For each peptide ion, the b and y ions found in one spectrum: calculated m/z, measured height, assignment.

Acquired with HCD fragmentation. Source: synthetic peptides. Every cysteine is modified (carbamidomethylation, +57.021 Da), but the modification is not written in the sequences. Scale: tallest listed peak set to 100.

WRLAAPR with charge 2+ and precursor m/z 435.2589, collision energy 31
175.119 ... 41 y1
272.172 ... 10 y2
342.219 ... 16 y6(2+)
343.188 ... 20 b2
348.203 ... 3 b6(2+)
414.246 ... 37 y4
456.272 ... 4 b3
527.330 ... 100 y5
598.346 ... 72 b5
695.399 ... 12 b6

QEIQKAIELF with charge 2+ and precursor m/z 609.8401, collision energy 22
166.086 ... 98 y1
258.108 ... 37 b2
279.170 ... 95 y2
314.177 ... 5 b5(2+)
371.193 ... 20 b3
408.213 ... 27 y3
424.747 ... 5 y7(2+)
470.759 ... 56 b8(2+)
481.289 ... 5 y8(2+)
499.251 ... 12 b4
521.297 ... 5 y4
527.301 ... 100 b9(2+)
592.334 ... 12 y5
627.346 ... 2 b5
698.383 ... 10 b6
720.429 ... 24 y6
811.467 ... 37 b7
848.488 ... 29 y7
940.510 ... 78 b8
961.572 ... 44 y8
1053.594 ... 24 b9
1090.614 ... 5 y9

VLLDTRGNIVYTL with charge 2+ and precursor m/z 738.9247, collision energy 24
132.102 ... 4 y1
213.160 ... 25 b2
233.150 ... 100 y2
326.244 ... 4 b3
396.213 ... 43 y3
435.246 ... 6 b8(2+)
441.271 ... 3 b4
491.788 ... 33 b9(2+)
495.281 ... 7 y4
541.322 ... 34 b10(2+)
542.318 ... 2 b5
622.854 ... 19 b11(2+)
632.848 ... 2 y11(2+)
673.377 ... 21 b12(2+)
698.420 ... 3 b6
869.484 ... 10 b8
982.568 ... 36 b9
1036.579 ... 2 y9
1081.636 ... 76 b10
1151.605 ... 5 y10
1244.700 ... 40 b11
1264.690 ... 9 y11
1345.747 ... 2 b12

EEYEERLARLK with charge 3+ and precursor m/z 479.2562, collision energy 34
147.113 ... 2 y1
259.092 ... 3 b2
260.197 ... 2 y2
378.764 ... 13 y6(2+)
416.298 ... 2 y3
443.285 ... 58 y7(2+)
487.335 ... 6 y4
507.806 ... 71 y8(2+)
589.338 ... 100 y9(2+)
600.419 ... 6 y5
653.859 ... 13 y10(2+)

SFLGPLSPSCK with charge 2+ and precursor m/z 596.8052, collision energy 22
147.113 ... 3 y1
235.108 ... 64 b2
307.143 ... 2 y2
346.176 ... 3 y6(2+)
348.192 ... 36 b3
394.702 ... 21 y7(2+)
405.213 ... 26 b4
423.213 ... 9 y8(2+)
479.755 ... 83 y9(2+)
491.228 ... 28 y4
553.289 ... 5 y10(2+)
578.260 ... 18 y5
615.350 ... 6 b6
691.344 ... 3 y6
702.382 ... 9 b7
788.397 ... 60 y7
845.419 ... 100 y8
958.503 ... 34 y9
1046.498 ... 2 b10

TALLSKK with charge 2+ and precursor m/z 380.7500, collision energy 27
147.113 ... 10 y1
173.092 ... 63 b2
275.208 ... 9 y2
286.176 ... 13 b3
294.708 ... 15 y5(2+)
330.226 ... 10 y6(2+)
362.240 ... 34 y3
475.324 ... 51 y4
588.408 ... 100 y5
659.445 ... 22 y6

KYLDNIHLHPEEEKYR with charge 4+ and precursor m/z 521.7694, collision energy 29
175.119 ... 6 y1
199.111 ... 2 y4(3+)
298.164 ... 3 y4(2+)
338.182 ... 2 y2
442.735 ... 2 b7(2+)
446.558 ... 3 y10(3+)
454.238 ... 1 b11(3+)
466.277 ... 2 y3
475.733 ... 29 y7(2+)
484.253 ... 2 y11(3+)
497.253 ... 2 b12(3+)
499.277 ... 1 b8(2+)
522.267 ... 100 y12(3+)
544.262 ... 7 y8(2+)
560.609 ... 3 y13(3+)
567.806 ... 6 b9(2+)
595.320 ... 3 y4
598.304 ... 17 y14(3+)
600.804 ... 4 y9(2+)
652.659 ... 19 y15(3+)
669.333 ... 10 y10(2+)
724.362 ... 6 y5
725.875 ... 2 y11(2+)
745.375 ... 4 b12(2+)
747.404 ... 2 b6
782.897 ... 3 y12(2+)
840.410 ... 10 y13(2+)
853.405 ... 2 y6
896.952 ... 2 y14(2+)
950.458 ... 5 y7
997.547 ... 2 b8

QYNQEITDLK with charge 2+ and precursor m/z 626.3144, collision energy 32
147.113 ... 53 y1
260.197 ... 100 y2
292.129 ... 14 b2
375.224 ... 26 y3
406.172 ... 18 b3
476.271 ... 67 y4
480.753 ... 2 y8(2+)
589.356 ... 43 y5
663.273 ... 3 b5
718.398 ... 43 y6
846.457 ... 19 y7
960.500 ... 51 y8
1105.516 ... 1 b9
1123.563 ... 12 y9

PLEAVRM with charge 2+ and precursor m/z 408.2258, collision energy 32
150.058 ... 3 y1
211.144 ... 14 b2
306.159 ... 4 y2
333.700 ... 2 b6(2+)
340.187 ... 3 b3
405.228 ... 4 y3
411.224 ... 2 b4
476.265 ... 32 y4
605.308 ... 100 y5
718.392 ... 81 y6

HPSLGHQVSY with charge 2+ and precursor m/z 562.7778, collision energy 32
182.081 ... 18 y1
235.119 ... 37 b2
269.113 ... 22 y2
315.161 ... 11 b6(2+)
368.182 ... 2 y3
379.191 ... 100 b7(2+)
428.725 ... 22 b8(2+)
435.235 ... 1 b4
472.241 ... 14 b9(2+)
492.257 ... 16 b5
494.248 ... 7 y9(2+)
496.240 ... 3 y4
629.315 ... 39 b6
633.299 ... 3 y5
690.321 ... 2 y6
757.374 ... 9 b7
803.405 ... 2 y7
856.442 ... 3 b8
890.437 ... 6 y8
943.474 ... 1 b9
987.489 ... 15 y9